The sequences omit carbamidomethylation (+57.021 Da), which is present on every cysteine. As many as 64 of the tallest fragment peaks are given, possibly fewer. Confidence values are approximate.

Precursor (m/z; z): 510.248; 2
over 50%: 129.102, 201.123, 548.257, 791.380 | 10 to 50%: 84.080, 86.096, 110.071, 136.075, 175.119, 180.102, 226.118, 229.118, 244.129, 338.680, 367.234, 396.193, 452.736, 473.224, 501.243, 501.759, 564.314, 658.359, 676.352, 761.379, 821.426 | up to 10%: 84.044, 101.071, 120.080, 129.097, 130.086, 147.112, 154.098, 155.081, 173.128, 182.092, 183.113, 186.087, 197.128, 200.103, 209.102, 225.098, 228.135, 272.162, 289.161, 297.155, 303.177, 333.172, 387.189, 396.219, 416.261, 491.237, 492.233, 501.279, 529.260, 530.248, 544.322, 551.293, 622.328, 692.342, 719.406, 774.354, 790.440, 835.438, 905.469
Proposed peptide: DLDKGW[Oxidation]NR
Match confidence: probable
Runners-up: none
Formula: C43H66N14O15 | Monoisotopic mass: 1018.4832 Da | Bonds covered: 7 of 7 | Measured neutral mass: 1018.481 Da | Stretches of unproven order: none
Fragment annotation:
201.123	a2
548.257	y4
791.380	y6
86.096	imm. L/I
676.352	y5
229.118	b2
338.680	y5^2+
473.224	y3-H2O
175.119	y1
396.193	y6^2+
84.080	imm. K-NH3
244.129	DK internal
501.243	prec-H2O^2+
452.736	y7^2+
529.260	b5
491.237	y3
289.161	y2
530.248	y4-H2O
774.354	y6-NH3
387.189	y6-H2O^2+

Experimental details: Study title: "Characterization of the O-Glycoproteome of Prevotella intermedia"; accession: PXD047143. Source organism: Prevotella intermedia ATCC 25611 = DSM 20706. Recorded for this sample: strain: ATCC 25611. Proteolysis: trypsin. The instrument was Orbitrap Fusion Lumos.